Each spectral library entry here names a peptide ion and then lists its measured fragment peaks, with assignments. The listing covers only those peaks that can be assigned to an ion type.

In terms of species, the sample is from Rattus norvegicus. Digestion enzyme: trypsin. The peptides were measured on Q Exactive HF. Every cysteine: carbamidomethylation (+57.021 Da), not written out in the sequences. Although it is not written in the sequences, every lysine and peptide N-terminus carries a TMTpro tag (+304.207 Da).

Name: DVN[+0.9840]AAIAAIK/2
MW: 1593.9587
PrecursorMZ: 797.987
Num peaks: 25
305.2144 8 cleaved tag
420.2414 15 b1
451.3199 33 y1
491.3150 2 a2
519.3099 5 b2
564.4039 14 y2
634.3371 23 b3
635.4413 16 y3
677.3788 1 a4
705.3746 16 b4
706.4783 21 y4
748.4161 4 a5
776.4109 40 b5
788.9822 3 prec-H2O^2
819.5624 10 y5
861.4995 4 a6
889.4948 28 b6
890.5987 7 y6
960.5323 26 b7
961.6364 10 y7
1031.5695 27 b8
1076.6648 4 y8
1144.6545 12 b9
1175.7327 5 y9
1594.9663 100 prec
Match confidence: 99%

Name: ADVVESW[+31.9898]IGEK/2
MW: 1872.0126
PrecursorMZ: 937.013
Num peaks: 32
305.2142 18 cleaved tag
348.2567 10 a1
376.2513 17 b1
451.3197 29 y1
491.2783 43 b2
562.3521 7 a3
580.3611 10 y2
590.3468 29 b3
637.3839 48 y3
661.4200 4 a4
689.4150 30 b4
750.4677 39 y4
790.4638 4 a5
818.4575 36 b5
877.4944 3 a6
887.4785 9 b6-H2O
905.4909 29 b6
968.5367 7 y5
1037.5594 4 y6-H2O
1055.5692 18 y6
1105.5481 14 b7-H2O
1123.5583 26 b7
1166.5964 5 y7-H2O
1184.6108 13 y7
1218.6365 4 b8-H2O
1236.6429 19 b8
1283.6825 8 y8
1293.6658 6 b9
1382.7504 7 y9
1422.7113 9 b10
1497.7742 4 y10
1873.0231 100 prec
Match confidence: 90%

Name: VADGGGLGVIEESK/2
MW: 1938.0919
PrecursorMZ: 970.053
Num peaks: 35
305.2143 9 cleaved tag
376.2877 8 a1
404.2826 21 b1
451.3196 9 y1
475.3197 7 b2
538.3517 13 y2
590.3466 23 b3
647.3687 4 b4
649.3843 1 y3-H2O
667.3945 12 y3
704.3898 4 b5
761.4108 10 b6
778.4265 2 y4-H2O
796.4366 17 y4
846.5010 4 a7
874.4949 9 b7
909.5215 15 y5
931.5159 15 b8
1002.5904 4 a9
1008.5900 3 y6
1030.5846 19 b9
1065.6107 13 y7
1143.6692 11 b10
1178.6945 3 y8
1235.7167 4 y9
1272.7120 8 b11
1292.7383 3 y10
1331.7543 2 y11-H2O
1349.7603 19 y11
1401.7539 7 b12
1464.7863 5 y12
1488.7867 4 b13
1517.8136 1 y13-H2O
1535.8231 12 y13
1939.0980 100 prec
Match confidence: 99%